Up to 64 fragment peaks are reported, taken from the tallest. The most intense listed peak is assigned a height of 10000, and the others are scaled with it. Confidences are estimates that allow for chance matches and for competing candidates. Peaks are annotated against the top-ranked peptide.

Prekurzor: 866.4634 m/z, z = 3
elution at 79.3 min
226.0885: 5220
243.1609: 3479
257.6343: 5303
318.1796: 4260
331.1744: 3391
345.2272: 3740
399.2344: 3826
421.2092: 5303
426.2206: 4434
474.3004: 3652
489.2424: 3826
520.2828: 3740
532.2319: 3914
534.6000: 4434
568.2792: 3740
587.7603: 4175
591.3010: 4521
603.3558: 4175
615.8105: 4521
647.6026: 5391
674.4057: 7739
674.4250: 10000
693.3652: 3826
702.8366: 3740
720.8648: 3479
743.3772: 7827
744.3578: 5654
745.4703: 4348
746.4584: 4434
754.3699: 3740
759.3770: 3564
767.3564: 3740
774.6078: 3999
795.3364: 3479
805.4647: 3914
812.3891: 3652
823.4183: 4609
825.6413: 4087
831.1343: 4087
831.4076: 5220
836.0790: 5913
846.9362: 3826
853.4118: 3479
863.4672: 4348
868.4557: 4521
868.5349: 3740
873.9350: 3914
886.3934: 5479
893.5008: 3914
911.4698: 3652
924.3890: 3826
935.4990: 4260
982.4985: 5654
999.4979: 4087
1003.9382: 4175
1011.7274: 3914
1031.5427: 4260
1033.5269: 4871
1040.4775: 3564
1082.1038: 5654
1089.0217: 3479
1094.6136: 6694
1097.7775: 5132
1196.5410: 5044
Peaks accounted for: 474.3004 = y4+ | 568.2792 = b4+ | 674.4250 = y6+ | 745.4703 = y7+ | 1094.6136 = y10+
Peptide matches:
1. YLTW(kyn)GPLPEAGQSVTTFAVTSVLR - very weak, 35%
Neutral mass: 2596.368 Da

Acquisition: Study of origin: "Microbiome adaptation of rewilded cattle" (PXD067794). Sample species: Bos taurus. Digest: trypsin. Tandem mass spectra were obtained on timsTOF Pro.